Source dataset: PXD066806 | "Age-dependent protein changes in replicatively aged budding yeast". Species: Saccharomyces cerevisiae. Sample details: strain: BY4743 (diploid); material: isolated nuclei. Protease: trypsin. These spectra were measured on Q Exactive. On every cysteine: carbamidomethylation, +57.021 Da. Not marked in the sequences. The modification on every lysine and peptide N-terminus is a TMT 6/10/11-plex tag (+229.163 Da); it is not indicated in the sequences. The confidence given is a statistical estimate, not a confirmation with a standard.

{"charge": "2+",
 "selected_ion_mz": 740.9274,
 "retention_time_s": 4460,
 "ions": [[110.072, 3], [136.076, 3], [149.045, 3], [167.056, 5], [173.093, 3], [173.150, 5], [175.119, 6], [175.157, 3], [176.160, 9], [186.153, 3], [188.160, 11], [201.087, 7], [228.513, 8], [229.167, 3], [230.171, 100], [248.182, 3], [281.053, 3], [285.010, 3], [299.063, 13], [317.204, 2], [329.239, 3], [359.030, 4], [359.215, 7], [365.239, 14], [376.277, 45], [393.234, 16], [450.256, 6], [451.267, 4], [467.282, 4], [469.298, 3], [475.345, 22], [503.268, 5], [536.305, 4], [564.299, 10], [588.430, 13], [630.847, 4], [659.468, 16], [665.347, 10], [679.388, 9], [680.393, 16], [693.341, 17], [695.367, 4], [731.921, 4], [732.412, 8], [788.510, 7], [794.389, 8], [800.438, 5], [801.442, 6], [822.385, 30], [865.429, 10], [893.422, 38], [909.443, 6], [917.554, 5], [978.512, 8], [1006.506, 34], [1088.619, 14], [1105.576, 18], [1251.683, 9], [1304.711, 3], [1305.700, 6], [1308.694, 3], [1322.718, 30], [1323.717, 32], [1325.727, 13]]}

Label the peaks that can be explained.
136.076 = immonium Y; 173.093 = EA-CO internal; 201.087 = EA internal; 230.171 = whole tag; 365.239 = a1; 376.277 = y1; 393.234 = b1; 450.256 = b2; 475.345 = y2; 536.305 = a3; 564.299 = b3; 588.430 = y3; 659.468 = y4; 665.347 = a4; 693.341 = b4; 731.921 = parent-H2O^2; 732.412 = parent-NH3^2; 788.510 = y5; 794.389 = a5; 822.385 = b5; 865.429 = a6; 893.422 = b6; 917.554 = y6; 978.512 = a7; 1006.506 = b7; 1088.619 = y8; 1105.576 = b8

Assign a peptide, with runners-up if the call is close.
YGNEEALVK (99%)